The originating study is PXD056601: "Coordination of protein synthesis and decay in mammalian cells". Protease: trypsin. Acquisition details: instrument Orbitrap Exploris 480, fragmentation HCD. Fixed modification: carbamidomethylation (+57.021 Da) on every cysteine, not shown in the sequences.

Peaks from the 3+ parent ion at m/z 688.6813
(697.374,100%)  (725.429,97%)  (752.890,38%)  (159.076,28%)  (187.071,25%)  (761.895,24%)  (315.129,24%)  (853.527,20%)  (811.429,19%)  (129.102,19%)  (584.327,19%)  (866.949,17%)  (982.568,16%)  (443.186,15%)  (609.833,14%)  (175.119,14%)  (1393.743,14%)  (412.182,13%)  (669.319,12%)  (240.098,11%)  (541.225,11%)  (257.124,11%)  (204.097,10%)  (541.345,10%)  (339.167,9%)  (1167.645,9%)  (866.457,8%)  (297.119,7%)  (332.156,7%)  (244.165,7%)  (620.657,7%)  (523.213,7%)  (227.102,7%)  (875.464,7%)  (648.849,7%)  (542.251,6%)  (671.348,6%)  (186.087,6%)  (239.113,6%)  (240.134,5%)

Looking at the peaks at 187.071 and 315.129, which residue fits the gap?
Here the gap is 128.058, a match for glutamine (Q) with its residue mass of 128.059.

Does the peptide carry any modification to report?
Nope.

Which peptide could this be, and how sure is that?
DAQQVEPEGQEKPSPAVVR, probability 99%

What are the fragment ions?
y1 (175.119); y5 (541.345); y7 (725.429); y8 (853.527); y9 (982.568); y11 (1167.645); y11(2+) (584.327); y12(2+) (648.849); y13 (1393.743); y13(2+) (697.374); y14(2+) (761.895); y15(2+) (811.429); y16(2+) (875.464); b2 (187.071); b3 (315.129); b4 (443.186); b5 (542.251); y14-18(2+) (752.890); y16-18(2+) (866.457); y16-17(2+) (866.949); b3-18 (297.119); a2 (159.076); int(GQ) (186.087); int(EP) (227.102); int(QQ) (257.124); int(PEGQ) (412.182); int(PEGQE) (541.225); int(PEGQEK) (669.319)

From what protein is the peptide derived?
Protein PRRC2C (Prrc2c, Q3TLH4), residues 2082 to 2100.

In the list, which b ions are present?
b2, b3, b4 and b5.

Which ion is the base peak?
You are looking at y13(2+) at m/z 697.374, which corresponds to the last 13 residues (PEGQEKPSPAVVR), charge 2+.